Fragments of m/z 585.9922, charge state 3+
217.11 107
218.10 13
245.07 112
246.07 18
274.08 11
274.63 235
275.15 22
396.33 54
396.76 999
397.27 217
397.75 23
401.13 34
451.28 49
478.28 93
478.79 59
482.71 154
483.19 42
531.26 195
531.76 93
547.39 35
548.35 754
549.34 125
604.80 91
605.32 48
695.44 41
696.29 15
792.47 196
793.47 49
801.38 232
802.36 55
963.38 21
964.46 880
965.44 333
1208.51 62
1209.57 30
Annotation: y1 at 451.28, y2 at 548.35, y2++ at 274.63, y3 at 695.44, y4 at 792.47, y4++ at 396.76, y5++ at 478.28, b4 at 801.38, b4++ at 401.13, b5 at 964.46, b5++ at 482.71, b6++ at 531.26, b7 at 1208.51, b7++ at 604.80, y2 iso1 at 549.34, y3 iso1 at 696.29, y4 iso1 at 793.47, b4 iso1 at 802.36, b5 iso1 at 965.44, b7 iso1 at 1209.57
Peptide: (+304.21)-FDYAYPFPK(+304.21)
ID confidence: high
Monoisotopic mass: 1754.9529 Da; Explained intensity: 84%; Protein match: Aminopeptidase N (KY5_2782, A0A291Q7N3); Protein positions: 245-253; Order not shown by the fragments: F1-A4

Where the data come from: This sample is of Streptomyces formicae origin. The sample: material: whole-cell biomass; medium: SFM agar; time: 5 days growth. Digestion: trypsin. Acquisition details: instrument Orbitrap Eclipse, fragmentation CID. Fragment m/z values are accurate only to about 0.5.